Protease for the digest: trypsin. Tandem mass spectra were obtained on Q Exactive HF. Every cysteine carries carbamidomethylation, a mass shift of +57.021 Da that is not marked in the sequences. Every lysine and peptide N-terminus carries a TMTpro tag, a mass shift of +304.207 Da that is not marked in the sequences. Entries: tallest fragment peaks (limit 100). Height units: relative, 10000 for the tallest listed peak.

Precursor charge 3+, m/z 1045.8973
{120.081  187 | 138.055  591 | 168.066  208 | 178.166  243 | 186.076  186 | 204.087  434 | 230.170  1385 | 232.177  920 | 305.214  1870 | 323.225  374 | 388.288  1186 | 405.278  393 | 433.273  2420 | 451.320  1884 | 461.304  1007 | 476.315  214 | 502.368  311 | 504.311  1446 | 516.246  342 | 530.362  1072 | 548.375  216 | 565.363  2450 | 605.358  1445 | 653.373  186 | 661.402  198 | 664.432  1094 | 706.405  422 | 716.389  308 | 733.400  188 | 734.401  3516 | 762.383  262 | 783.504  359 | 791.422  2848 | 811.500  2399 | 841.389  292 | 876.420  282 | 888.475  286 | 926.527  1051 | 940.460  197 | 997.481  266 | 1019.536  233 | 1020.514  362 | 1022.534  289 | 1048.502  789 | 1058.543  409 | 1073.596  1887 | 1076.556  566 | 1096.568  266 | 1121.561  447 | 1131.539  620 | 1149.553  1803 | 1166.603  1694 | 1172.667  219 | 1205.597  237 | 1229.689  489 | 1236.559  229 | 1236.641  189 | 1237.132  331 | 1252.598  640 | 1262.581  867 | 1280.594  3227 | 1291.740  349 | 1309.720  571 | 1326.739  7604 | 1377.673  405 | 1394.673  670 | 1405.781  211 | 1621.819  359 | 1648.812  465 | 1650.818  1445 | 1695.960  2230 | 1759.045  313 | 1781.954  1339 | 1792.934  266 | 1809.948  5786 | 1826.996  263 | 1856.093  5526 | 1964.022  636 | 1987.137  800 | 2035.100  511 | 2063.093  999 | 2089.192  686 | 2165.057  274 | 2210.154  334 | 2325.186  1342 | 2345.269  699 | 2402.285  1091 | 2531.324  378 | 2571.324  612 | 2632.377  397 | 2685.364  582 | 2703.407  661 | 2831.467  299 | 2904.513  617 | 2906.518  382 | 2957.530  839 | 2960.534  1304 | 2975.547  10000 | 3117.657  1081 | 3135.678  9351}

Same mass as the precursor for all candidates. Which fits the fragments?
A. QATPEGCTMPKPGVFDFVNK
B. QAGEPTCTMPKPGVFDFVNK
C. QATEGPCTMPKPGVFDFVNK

(C)

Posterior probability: 0.99
Assignments: {"120.081": "Imm-F", "305.214": "tag ion", "405.278": "a1", "433.273": "b1", "451.320": "y1", "476.315": "a2", "502.368": "internal PK-28", "504.311": "b2", "516.246": "internal PGVFD", "530.362": "internal PK", "565.363": "y2", "605.358": "b3", "661.402": "internal MPK", "664.432": "y3", "706.405": "a4", "716.389": "b4-18", "734.401": "b4", "783.504": "internal PKPGV", "791.422": "b5", "811.500": "y4", "888.475": "b6", "926.527": "y5", "1019.536": "internal PCTMPK", "1020.514": "a7", "1048.502": "b7", "1073.596": "y6", "1121.561": "a8", "1131.539": "b8-18", "1149.553": "b8", "1172.667": "y7", "1229.689": "y8", "1236.641": "b17^2+", "1237.132": "b17^2+ isotope", "1252.598": "a9", "1262.581": "b9-18", "1280.594": "b9", "1309.720": "y9-17", "1326.739": "y9", "1759.045": "y10", "1781.954": "a11", "1792.934": "b11-17", "1809.948": "b11", "1856.093": "y11", "1964.022": "b13", "1987.137": "y12", "2035.100": "a14", "2063.093": "b14", "2210.154": "b15", "2325.186": "b16", "2345.269": "y15", "2402.285": "y16", "2531.324": "y17", "2571.324": "b18", "2632.377": "y18", "2685.364": "b19", "2703.407": "y19", "3135.678": "parent"}